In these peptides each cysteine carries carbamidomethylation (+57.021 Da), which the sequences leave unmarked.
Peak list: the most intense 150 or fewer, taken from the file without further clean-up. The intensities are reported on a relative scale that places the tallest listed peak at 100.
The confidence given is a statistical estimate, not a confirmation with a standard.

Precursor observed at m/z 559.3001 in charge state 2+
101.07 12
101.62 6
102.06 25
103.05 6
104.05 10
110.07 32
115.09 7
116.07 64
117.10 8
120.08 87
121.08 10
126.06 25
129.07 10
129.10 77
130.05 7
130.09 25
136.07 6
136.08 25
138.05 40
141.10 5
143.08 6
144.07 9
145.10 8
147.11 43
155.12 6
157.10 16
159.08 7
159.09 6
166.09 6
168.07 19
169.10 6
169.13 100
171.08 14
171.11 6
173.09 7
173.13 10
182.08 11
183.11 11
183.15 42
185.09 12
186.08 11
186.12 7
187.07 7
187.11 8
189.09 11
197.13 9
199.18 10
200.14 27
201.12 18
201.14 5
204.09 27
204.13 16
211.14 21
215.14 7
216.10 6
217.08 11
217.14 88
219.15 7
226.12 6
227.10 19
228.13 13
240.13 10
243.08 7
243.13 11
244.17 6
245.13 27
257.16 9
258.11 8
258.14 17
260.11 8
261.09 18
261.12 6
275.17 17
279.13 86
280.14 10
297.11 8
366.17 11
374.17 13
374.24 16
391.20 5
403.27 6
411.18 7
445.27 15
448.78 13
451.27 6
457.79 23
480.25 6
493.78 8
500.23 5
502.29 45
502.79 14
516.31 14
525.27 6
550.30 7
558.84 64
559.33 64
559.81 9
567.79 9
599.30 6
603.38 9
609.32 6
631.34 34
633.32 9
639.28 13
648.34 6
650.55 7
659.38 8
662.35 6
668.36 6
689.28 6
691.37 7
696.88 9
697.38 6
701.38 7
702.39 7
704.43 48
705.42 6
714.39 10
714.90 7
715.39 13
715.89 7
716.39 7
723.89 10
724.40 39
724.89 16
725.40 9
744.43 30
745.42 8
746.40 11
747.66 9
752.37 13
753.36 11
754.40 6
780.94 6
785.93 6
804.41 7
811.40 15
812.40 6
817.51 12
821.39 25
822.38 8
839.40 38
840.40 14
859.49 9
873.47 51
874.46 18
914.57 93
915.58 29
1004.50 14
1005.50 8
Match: LMELDAAVQK, very strong
Monoisotopic mass: 1116.5849 Da | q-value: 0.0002 | Protein match: Nesprin-1 (SYNE1, Q8NF91) | Protein positions: 5476-5485 | Organism: Homo sapiens | Observed mass: 1116.586 Da
Fragment matches:
- 217.14: a2
- 129.10: y1-H2O
- 873.47: y8
- 147.11: y1
- 631.34: y6
- 744.43: y7
- 245.13: b2
- 130.09: y1-NH3
- 102.06: immonium E
- 874.46: y8 iso1
- 258.14: y2-NH3
- 275.17: y2
- 374.24: y3
- 445.27: y4
- 1004.50: y9
- 516.31: y5
- 374.17: b3
- 101.07: immonium Q
- 104.05: immonium M
- 257.16: y2-H2O
- 258.11: int. DAA
- 1005.50: y9 iso1

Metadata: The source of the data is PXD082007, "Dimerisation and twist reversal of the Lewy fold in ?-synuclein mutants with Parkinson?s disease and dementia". Sample: Homo sapiens. The sample: material: brain; extract: sarkosyl-insoluble fraction; method: label-free LC-MS/MS, Q Exactive Plus. Protease used: trypsin. Fragmentation technique: HCD.